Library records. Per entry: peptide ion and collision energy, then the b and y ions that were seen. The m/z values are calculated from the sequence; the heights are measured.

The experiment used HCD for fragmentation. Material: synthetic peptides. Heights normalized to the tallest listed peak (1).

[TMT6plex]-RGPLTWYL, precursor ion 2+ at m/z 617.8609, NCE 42
132.102:0.21 [y1]
295.165:0.58 [y2]
327.218:0.28 [b4²⁺]
377.742:1.00 [b5²⁺]
386.271:0.57 [b1]
443.293:0.14 [b2]
470.782:0.64 [b6²⁺]
540.346:0.07 [b3]
552.314:0.15 [b7²⁺]
653.430:0.26 [b4]
754.477:0.56 [b5]
940.557:0.20 [b6]
1103.620:0.02 [b7]

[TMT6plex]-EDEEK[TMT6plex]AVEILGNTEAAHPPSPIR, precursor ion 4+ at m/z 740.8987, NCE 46
175.119:0.26 [y1]
285.174:0.02 [y5²⁺]
288.203:0.03 [y2]
333.700:0.02 [y6²⁺]
359.213:0.11 [b1]
385.256:0.16 [y3]
472.288:0.13 [y4]
474.240:0.34 [b2]
545.295:0.36 [b5²⁺]
569.341:0.39 [y5]
580.814:0.55 [b6²⁺]
603.282:0.15 [b3]
630.348:0.42 [b7²⁺]
666.393:0.55 [y6]
694.869:1.00 [b8²⁺]
732.325:0.19 [b4]
751.411:0.17 [b9²⁺]
803.452:0.03 [y7]
807.953:0.04 [b10²⁺]
836.464:0.03 [b11²⁺]
874.489:0.03 [y8]
893.485:0.02 [b12²⁺]
945.526:0.03 [y9]
1074.569:0.03 [y10]
1089.583:0.05 [b5]
1160.620:0.05 [b6]
1346.681:0.02 [y13]
1388.731:0.03 [b8]

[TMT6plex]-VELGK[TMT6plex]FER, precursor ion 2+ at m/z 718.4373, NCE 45
175.119:1.00 [y1]
304.162:0.12 [y2]
329.239:0.58 [b1]
451.230:0.13 [y3]
458.281:0.96 [b2]
489.800:0.04 [y6²⁺]
493.326:0.07 [b5²⁺]
571.365:0.24 [b3]
628.387:0.25 [b4]
631.381:0.06 [b7²⁺]
808.488:0.05 [y4]
865.509:0.16 [y5]
978.593:0.37 [y6]
985.645:0.06 [b5]
1107.636:0.31 [y7]

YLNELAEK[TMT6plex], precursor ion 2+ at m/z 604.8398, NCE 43
277.155:0.24 [b2]
376.276:1.00 [y1]
391.198:0.09 [b3]
505.318:0.54 [y2]
520.240:0.03 [b4]
576.355:0.82 [y3]
689.440:0.27 [y4]
818.482:0.06 [y5]
932.525:0.05 [y6]

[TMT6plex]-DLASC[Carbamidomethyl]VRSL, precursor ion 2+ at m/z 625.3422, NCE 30
132.102:0.06 [y1]
219.134:0.29 [y2]
345.197:0.91 [b1]
375.235:0.07 [y3]
458.281:0.31 [b2]
474.303:0.08 [y4]
516.279:1.00 [b7²⁺]
529.318:0.32 [b3]
559.795:0.34 [b8²⁺]
634.334:0.07 [y5]
721.366:0.14 [y6]
776.381:0.33 [b5]
792.403:0.20 [y7]
875.449:0.15 [b6]
905.487:0.40 [y8]

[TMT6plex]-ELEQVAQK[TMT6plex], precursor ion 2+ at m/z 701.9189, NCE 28
359.213:0.94 [b1]
376.276:0.81 [y1]
472.297:0.47 [b2]
504.334:0.52 [y2]
575.371:1.00 [y3]
601.339:0.88 [b3]
674.440:0.55 [y4]
729.398:0.62 [b4]
802.498:0.47 [y5]
828.466:0.63 [b5]
899.504:0.30 [b6]
931.541:0.31 [y6]
1027.562:0.22 [b7]
1044.625:0.34 [y7]

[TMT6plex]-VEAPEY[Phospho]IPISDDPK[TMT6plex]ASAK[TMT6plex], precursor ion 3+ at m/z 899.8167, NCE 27
329.239:0.04 [b1]
376.276:0.01 [y1]
458.281:0.06 [b2]
529.318:0.09 [b3]
530.350:1.00 [y6²⁺]
534.345:0.01 [y3]
587.863:0.20 [y7²⁺]
645.377:0.02 [y8²⁺]
688.893:0.11 [y9²⁺]
793.961:0.07 [y11²⁺]
850.503:0.01 [y12²⁺]
1059.693:0.01 [y6]
1082.553:0.01 [b15²⁺]
1085.066:0.07 [y15²⁺]
1111.527:0.04 [b7]
1120.584:0.03 [y16²⁺]
1321.664:0.02 [b9]
1523.723:0.03 [b11]
1638.750:0.10 [b12]

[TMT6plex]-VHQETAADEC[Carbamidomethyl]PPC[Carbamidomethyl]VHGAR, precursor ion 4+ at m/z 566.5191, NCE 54
175.119:0.23 [y1]
220.622:0.04 [y4²⁺]
233.652:0.18 [b2²⁺]
246.156:0.03 [y2]
297.682:0.38 [b3²⁺]
303.178:0.19 [y3]
329.239:0.96 [b1]
350.171:0.02 [y6²⁺]
362.203:0.25 [b4²⁺]
398.698:0.05 [y7²⁺]
412.727:0.12 [b5²⁺]
433.185:0.01 [y11³⁺]
440.236:0.22 [y4]
447.224:0.02 [y8²⁺]
448.245:0.04 [b6²⁺]
466.298:1.00 [b2]
539.305:0.13 [y5]
541.277:0.02 [b8²⁺]
594.356:0.15 [b3]
699.336:0.16 [y6]
723.399:0.08 [b4]
796.388:0.22 [y7]
824.446:0.03 [b5]
893.441:0.09 [y8]
1081.548:0.01 [b8]

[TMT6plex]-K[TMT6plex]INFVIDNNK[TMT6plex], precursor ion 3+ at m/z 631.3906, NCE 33
294.218:0.09 [b1²⁺]
350.760:0.09 [b2²⁺]
360.198:0.01 [y4²⁺]
376.276:0.15 [y1]
407.781:0.31 [b3²⁺]
416.740:0.02 [y5²⁺]
481.315:0.68 [b4²⁺]
490.319:0.13 [y2]
530.850:1.00 [b5²⁺]
587.392:0.43 [b6²⁺]
604.362:0.43 [y3]
644.905:0.62 [b7²⁺]
700.512:0.01 [b2]
701.927:0.09 [b8²⁺]
719.389:0.49 [y4]
758.948:0.05 [b9²⁺]
814.555:0.02 [b3]
832.473:0.42 [y5]
931.541:0.08 [y6]
961.624:0.04 [b4]
1060.692:0.05 [b5]
1078.609:0.04 [y7]
1173.776:0.02 [b6]
1192.652:0.03 [y8]
1288.803:0.02 [b7]
1305.736:0.01 [y9]

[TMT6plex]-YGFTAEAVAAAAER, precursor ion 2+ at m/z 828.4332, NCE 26
175.119:1.00 [y1]
304.162:0.04 [y2]
375.199:0.11 [y3]
393.234:0.95 [b1]
446.236:0.14 [y4]
450.255:0.32 [b2]
517.273:0.13 [y5]
588.310:0.20 [y6]
597.323:0.55 [b3]
687.378:0.11 [y7]
698.371:0.31 [b4]
758.416:0.46 [y8]
769.408:0.21 [b5]
887.458:0.18 [y9]
898.451:0.38 [b6]
958.495:0.26 [y10]
969.488:0.20 [b7]
1059.543:0.27 [y11]
1068.556:0.20 [b8]
1139.593:0.16 [b9]
1206.611:0.07 [y12]
1210.631:0.14 [b10]
1263.633:0.33 [y13]
1281.668:0.10 [b11]
1352.705:0.08 [b12]
1481.747:0.13 [b13]

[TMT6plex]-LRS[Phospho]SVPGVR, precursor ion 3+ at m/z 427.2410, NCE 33
175.119:0.52 [y1]
214.634:0.41 [y4²⁺]
250.181:0.59 [b2²⁺]
274.187:0.02 [y2]
331.209:0.10 [y3]
333.681:0.44 [b3²⁺]
343.254:0.05 [b1]
377.197:0.05 [b4²⁺]
426.731:0.19 [b5²⁺]
428.262:1.00 [y4]
503.768:0.08 [b7²⁺]
527.330:0.06 [y5]
553.302:0.03 [b8²⁺]
614.362:0.14 [y6]

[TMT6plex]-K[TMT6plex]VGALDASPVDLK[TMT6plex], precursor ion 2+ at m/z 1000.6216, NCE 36
376.276:0.46 [y1]
489.360:1.00 [y2]
521.837:0.06 [b6²⁺]
587.428:0.45 [b1]
600.871:0.08 [b8²⁺]
604.387:0.22 [y3]
686.497:0.20 [b2]
743.518:0.09 [b3]
756.445:0.13 [b11²⁺]
800.508:0.34 [y5]
814.555:0.13 [b4]
887.540:0.16 [y6]
927.639:0.16 [b5]
958.577:0.40 [y7]
1042.666:0.71 [b6]
1073.604:0.10 [y8]
1113.703:0.15 [b7]
1186.688:0.10 [y9]
1200.735:0.30 [b8]
1314.747:0.17 [y11]
1396.856:0.10 [b10]
1413.815:0.16 [y12]
1511.883:0.40 [b11]

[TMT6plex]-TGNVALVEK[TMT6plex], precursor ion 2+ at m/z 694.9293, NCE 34
331.218:0.44 [b1]
376.276:1.00 [y1]
388.239:0.20 [b2]
502.282:0.66 [b3]
505.318:0.71 [y2]
601.351:0.60 [b4]
604.387:0.58 [y3]
672.388:0.88 [b5]
717.471:0.47 [y4]
785.472:0.63 [b6]
788.508:0.61 [y5]
884.540:0.38 [b7]
887.576:0.13 [y6]
1001.619:0.04 [y7]
1013.583:0.20 [b8]
1058.641:0.15 [y8]